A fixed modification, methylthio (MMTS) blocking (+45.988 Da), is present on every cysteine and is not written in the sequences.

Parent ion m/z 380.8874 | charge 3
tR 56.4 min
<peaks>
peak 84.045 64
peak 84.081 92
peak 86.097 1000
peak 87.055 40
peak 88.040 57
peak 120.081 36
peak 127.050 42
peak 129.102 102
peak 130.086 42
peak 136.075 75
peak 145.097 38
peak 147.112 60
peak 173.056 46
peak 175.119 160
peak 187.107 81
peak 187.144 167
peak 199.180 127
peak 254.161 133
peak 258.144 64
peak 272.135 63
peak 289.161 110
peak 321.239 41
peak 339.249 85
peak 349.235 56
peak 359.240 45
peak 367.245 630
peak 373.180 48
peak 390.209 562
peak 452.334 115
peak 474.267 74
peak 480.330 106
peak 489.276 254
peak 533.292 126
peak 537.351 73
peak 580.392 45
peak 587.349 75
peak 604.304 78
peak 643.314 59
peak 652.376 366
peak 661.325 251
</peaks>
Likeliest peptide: RPLIGDVTNR
ID confidence: 0.99
Precursor mass error: -0.6 ppm | Matched intensity: 75% | Bonds covered: 8 of 9 | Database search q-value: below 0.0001 | Order not shown by the fragments: R1-P2
Identified fragments:
| m/z | ion |
|---|---|
| 86.097 | imm. L/I |
| 87.055 | imm. N |
| 88.040 | imm. D |
| 173.056 | GD internal |
| 175.119 | y1 |
| 254.161 | b2 |
| 272.135 | y2-NH3 |
| 289.161 | y2 |
| 339.249 | a3 |
| 349.235 | b3-H2O |
| 367.245 | b3 |
| 373.180 | y3-NH3 |
| 390.209 | y3 |
| 452.334 | a4 |
| 480.330 | b4 |
| 489.276 | y4 |
| 537.351 | b5 |
| 604.304 | y5 |
| 643.314 | y6-H2O |
| 652.376 | b6 |
| 661.325 | y6 |

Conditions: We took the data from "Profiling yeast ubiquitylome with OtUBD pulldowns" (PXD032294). The biological source of the sample is Saccharomyces cerevisiae. Digestion: trypsin. Acquisition was done on Q Exactive.